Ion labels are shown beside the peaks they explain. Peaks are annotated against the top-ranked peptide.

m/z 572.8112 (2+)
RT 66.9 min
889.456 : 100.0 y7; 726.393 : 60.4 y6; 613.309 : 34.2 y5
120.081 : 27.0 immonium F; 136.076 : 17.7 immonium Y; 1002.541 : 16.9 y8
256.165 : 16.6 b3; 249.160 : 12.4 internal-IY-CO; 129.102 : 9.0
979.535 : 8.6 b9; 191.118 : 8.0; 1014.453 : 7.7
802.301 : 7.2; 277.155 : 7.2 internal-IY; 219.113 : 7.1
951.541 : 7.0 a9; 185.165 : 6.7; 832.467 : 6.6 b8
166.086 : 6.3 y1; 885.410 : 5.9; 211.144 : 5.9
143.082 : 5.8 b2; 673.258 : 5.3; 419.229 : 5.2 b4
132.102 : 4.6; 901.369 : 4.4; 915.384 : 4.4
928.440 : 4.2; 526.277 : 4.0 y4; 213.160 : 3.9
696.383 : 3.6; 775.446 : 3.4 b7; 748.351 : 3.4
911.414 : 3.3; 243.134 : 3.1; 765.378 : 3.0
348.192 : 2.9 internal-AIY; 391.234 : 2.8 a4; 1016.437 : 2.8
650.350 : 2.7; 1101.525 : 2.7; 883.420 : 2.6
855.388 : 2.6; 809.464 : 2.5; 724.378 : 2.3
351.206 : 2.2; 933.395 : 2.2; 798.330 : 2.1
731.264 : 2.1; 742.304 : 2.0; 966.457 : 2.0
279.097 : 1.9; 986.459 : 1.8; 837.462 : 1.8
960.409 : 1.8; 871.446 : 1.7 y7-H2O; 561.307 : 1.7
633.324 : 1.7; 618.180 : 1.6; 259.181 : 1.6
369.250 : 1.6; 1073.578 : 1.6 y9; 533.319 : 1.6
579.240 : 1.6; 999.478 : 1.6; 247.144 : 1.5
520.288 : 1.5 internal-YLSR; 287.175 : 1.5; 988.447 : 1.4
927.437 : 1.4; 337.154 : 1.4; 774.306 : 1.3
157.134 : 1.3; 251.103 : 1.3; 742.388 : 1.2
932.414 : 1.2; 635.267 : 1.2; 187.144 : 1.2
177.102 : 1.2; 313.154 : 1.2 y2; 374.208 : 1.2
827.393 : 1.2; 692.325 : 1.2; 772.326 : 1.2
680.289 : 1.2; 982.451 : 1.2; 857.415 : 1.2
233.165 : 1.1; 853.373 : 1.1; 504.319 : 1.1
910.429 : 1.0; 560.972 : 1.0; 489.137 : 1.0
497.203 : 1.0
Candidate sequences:
#1 AAIYLSRGFF - 99%
Mods: none; Molecular formula: C56H81N13O13; Monoisotopic mass: 1143.6077 Da; Mass error: +0.1 ppm; Explained intensity: 66%; Backbone bonds with an ion: 9 of 9; Protein's organism: Homo sapiens; Order not fixed by the main ion series: none

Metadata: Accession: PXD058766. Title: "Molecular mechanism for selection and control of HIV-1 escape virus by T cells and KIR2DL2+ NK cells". Species in the dataset: Homo sapiens and Human immunodeficiency virus 1. The sample: strain: CD4.221-C*12:02; material: B lymphoblastoid cells; treatment: HIV-1 NL4-3 PolV472A infection; genotype: virus Pol V472A mutant; time: 3 days post infection; extract: HLA class I peptides (W6/32 immunoprecipitation); fraction: even fraction pool. Protease treatment was omitted before the peptides were measured. MS used: Q Exactive HF.